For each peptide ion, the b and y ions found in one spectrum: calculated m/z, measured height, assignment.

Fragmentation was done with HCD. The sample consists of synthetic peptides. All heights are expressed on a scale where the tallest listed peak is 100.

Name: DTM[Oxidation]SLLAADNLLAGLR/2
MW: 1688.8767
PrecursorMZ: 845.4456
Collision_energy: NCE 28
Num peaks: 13
345.224 16 y3+
364.117 7 b3+
416.262 16 y4+
451.149 9 b4+
564.233 8 b5+
677.317 8 b6+
756.473 6 y7+
871.500 27 y8+
942.537 56 y9+
1013.574 100 y10+
1126.658 63 y11+
1239.742 6 y12+
1326.774 8 y13+

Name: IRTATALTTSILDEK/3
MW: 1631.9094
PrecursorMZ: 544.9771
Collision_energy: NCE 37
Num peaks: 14
147.113 15 y1+
276.155 28 y2+
391.182 23 y3+
414.751 6 b8++
442.277 10 b4+
504.266 33 y4+
543.325 15 b5+
614.362 100 b6+
617.350 16 y5+
704.383 30 y6+
727.446 44 b7+
805.430 24 y7+
828.494 4 b8+
906.478 20 y8+

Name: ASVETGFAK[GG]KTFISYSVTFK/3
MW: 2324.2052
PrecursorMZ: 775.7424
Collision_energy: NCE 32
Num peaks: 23
147.113 36 y1+
159.076 26 b2+
258.145 12 b3+
294.181 31 y2+
387.187 20 b4+
395.229 51 y3+
494.297 10 y4+
581.329 18 y5+
660.864 12 y11++
744.393 15 y6+
781.932 24 y12++
817.451 32 y13++
831.425 88 y7+
890.985 28 y14++
919.496 77 y15++
944.509 47 y8+
970.020 100 y16++
1016.523 14 b18++
1034.541 96 y17++
1084.075 20 y18++
1091.577 36 y9+
1192.625 49 y10+
1320.720 30 y11+

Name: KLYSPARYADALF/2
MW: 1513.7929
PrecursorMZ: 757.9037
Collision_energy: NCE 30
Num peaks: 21
166.086 37 y1+
242.186 33 b2+
279.170 24 y2+
405.250 22 b3+
492.282 16 b4+
525.790 6 b9++
583.304 63 b10++
618.822 100 b11++
675.364 98 b12++
816.473 4 b7+
855.436 2 y7+
926.473 4 y8+
979.536 4 b8+
1023.526 75 y9+
1050.573 4 b9+
1110.558 59 y10+
1165.600 24 b10+
1236.637 35 b11+
1273.621 100 y11+
1349.721 8 b12+
1386.705 29 y12+

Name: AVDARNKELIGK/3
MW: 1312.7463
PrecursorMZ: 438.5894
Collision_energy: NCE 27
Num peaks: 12
147.113 2 y1+
171.113 8 b2+
204.134 7 y2+
286.140 1 b3+
317.218 3 y3+
430.302 3 y4+
442.733 3 b8++
499.275 2 b9++
514.814 17 y9++
559.345 2 y5+
572.328 100 y10++
621.862 16 y11++

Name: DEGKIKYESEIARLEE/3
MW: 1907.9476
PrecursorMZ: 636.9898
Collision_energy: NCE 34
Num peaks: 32
148.060 40 y1+
245.077 59 b2+
277.103 3 y2+
302.098 8 b3+
365.708 7 y6++
390.187 1 y3+
417.721 5 b7++
430.193 12 b4+
482.243 11 b8++
525.759 5 b9++
543.277 23 b5+
546.288 21 y4+
590.280 8 b10++
617.325 100 y5+
646.822 1 b11++
671.372 5 b6+
683.846 19 y11++
730.409 71 y6+
740.388 14 y12++
760.391 5 b13++
804.436 4 y13++
816.933 3 b14++
832.946 34 y14++
834.436 4 b7+
859.452 26 y7+
881.455 4 b15++
897.468 3 y15++
946.484 51 y8+
963.478 3 b8+
1075.527 18 y9+
1179.553 3 b10+
1238.590 14 y10+

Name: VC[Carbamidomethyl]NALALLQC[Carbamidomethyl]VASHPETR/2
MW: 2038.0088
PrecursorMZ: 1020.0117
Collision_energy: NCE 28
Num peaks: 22
175.119 7 y1+
260.106 6 b2+
276.167 7 y2+
445.186 26 b4+
502.262 100 y4+
558.270 8 b5+
629.308 22 b6+
639.321 23 y5+
726.353 28 y6+
742.392 11 b7+
797.390 25 y7+
890.462 18 y16++
896.458 19 y8+
970.477 10 y17++
983.534 6 b9+
1056.489 32 y9+
1184.548 70 y10+
1297.632 70 y11+
1410.716 49 y12+
1481.753 49 y13+
1537.761 24 b14+
1594.837 10 y14+